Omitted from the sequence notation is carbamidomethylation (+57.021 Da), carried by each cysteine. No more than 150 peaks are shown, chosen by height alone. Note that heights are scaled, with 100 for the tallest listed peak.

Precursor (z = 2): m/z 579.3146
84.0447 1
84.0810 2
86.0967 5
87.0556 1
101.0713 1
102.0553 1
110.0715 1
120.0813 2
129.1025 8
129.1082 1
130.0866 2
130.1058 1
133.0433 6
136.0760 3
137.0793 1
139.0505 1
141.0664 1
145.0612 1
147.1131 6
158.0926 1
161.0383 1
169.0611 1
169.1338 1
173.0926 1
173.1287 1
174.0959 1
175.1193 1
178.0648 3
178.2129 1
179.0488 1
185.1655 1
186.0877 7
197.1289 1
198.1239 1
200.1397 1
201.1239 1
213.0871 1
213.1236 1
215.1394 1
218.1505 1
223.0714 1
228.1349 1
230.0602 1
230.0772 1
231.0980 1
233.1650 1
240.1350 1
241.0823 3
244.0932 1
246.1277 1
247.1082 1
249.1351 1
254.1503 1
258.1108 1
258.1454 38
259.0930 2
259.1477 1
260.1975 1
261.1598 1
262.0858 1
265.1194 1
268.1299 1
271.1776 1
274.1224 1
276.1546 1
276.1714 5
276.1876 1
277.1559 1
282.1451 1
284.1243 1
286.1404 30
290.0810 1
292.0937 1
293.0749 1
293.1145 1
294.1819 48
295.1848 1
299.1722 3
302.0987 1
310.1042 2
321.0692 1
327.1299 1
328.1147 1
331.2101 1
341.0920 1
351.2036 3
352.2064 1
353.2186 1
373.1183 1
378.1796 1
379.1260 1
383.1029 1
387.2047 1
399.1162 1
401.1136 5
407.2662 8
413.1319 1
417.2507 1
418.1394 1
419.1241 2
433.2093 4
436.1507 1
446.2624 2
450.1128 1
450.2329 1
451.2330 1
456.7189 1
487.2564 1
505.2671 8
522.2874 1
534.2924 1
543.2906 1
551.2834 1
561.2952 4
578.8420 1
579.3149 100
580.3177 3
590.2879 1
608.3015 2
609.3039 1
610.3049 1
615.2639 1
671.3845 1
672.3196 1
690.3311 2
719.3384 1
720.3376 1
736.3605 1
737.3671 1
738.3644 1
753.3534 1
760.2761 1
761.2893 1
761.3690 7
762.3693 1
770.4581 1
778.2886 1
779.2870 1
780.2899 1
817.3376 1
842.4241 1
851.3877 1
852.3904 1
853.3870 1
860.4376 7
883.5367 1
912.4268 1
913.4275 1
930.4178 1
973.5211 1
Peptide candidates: {"KESYKN(deam)LFK": "98%"}
Mass error: +1.6 ppm
Share of listed intensity explained: 60%
Bonds covered: 5 of 8
Observed mass: 1156.615 Da
Order not fixed by the main ion series: K1-E2, S3-K5
Ions assigned:
mz,ion
84.04,E-H2O immonium
84.08,K-NH3 immonium
86.10,L/I immonium
102.06,E immonium
120.08,F immonium
129.10,y1-H2O
130.09,y1-NH3
130.11,y1-H2O+i
136.08,Y immonium
137.08,Y immonium+i
147.11,y1
233.17,internal LF-CO
240.14,b2-H2O
258.15,b2
259.15,b2+i
261.16,internal LF
276.17,y2-H2O
277.16,y2-NH3
294.18,y2
295.18,y2+i
407.27,y3
505.27,y4-NH3
522.29,y4
579.31,precursor(2+)

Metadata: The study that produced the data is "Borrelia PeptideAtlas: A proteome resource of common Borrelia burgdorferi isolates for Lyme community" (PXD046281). This sample is of Borreliella burgdorferi origin. The sample: run type: fraction series; strain: B31-5A4; extract: total proteome, high pH reversed-phase fractionation; fraction: fraction 6.